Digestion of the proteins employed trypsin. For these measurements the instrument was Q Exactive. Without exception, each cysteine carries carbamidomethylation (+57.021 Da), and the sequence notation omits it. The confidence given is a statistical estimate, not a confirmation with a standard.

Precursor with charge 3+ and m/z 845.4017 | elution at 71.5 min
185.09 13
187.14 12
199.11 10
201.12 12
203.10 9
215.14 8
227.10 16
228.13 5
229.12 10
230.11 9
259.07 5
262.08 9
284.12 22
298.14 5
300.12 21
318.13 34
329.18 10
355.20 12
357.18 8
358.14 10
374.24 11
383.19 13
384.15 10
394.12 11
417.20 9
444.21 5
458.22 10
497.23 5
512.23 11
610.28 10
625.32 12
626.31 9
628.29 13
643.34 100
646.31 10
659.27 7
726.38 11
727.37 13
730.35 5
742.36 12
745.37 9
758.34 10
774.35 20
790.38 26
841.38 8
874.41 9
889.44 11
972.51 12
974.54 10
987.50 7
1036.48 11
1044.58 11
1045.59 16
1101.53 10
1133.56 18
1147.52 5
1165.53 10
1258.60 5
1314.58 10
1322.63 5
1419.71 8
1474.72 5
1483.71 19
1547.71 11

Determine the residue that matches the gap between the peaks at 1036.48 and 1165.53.
Gap 129.05: glutamate (E), residue mass 129.04.

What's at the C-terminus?
The residue is lysine (K).

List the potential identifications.
TTDVTGAVELPEGVEM(ox)VM(ox)PGDNLK (99%)

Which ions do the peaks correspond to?
y6 at 643.34, b3 at 318.13, y7 at 790.38, internal PEG at 284.12, b3-18 at 300.12, y14^2 at 774.35, y14-64 at 1483.71, internal PE at 227.10, b8-18 at 727.37, internal PEGV at 383.19, b7-18 at 628.29, b2-18 at 185.09, y14-64^2 at 742.36, internal VT at 201.12, y6-18 at 625.32, y7-64 at 726.38, y3 at 374.24, y8 at 889.44, y14 at 1547.71, internal PEGVE at 512.23, y9 at 1036.48, internal VE at 229.12, b7 at 646.31, y10 at 1165.53, internal VTGA at 329.18, internal PGDN at 384.15, internal PE-28 at 199.11, internal TGA at 230.11, b2 at 203.10, b4 at 417.20, b9 at 874.41, y6-17 at 626.31, b8 at 745.37, internal GAVE at 357.18, internal PEGVEM(ox) at 659.27, b10 at 987.50, internal PGDNL at 497.23, internal NL at 228.13, y10-18 at 1147.52